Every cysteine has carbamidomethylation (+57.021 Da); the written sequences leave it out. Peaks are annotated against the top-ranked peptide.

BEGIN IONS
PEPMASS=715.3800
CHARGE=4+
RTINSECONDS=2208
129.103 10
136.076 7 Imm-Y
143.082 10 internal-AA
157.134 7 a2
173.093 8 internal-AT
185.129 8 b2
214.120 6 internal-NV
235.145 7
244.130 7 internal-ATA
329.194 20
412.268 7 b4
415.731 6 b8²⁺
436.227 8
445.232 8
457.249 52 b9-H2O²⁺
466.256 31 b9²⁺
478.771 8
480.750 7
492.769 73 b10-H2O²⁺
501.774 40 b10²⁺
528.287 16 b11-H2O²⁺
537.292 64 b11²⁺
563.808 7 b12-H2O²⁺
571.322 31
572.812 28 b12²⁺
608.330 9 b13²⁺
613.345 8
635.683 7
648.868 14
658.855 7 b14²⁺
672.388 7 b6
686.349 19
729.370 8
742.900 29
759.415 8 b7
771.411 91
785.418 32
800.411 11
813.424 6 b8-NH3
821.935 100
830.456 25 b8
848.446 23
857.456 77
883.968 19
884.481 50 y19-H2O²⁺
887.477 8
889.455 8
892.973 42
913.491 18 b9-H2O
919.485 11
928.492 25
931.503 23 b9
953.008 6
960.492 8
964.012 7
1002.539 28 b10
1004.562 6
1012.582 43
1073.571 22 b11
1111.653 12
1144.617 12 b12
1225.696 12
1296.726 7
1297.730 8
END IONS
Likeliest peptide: LAARPYSATAAAATGGMANVKAAPKIIDTG - 0.90
Modifications: none | Formula: C124H208N36O39S | Mass error: -7.4 ppm | Residues the ladder does not order: L1-A2, A3-R4, P5-Y6, G15-G30

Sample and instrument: Sample: Homo sapiens. Fragmentation was done with HCD.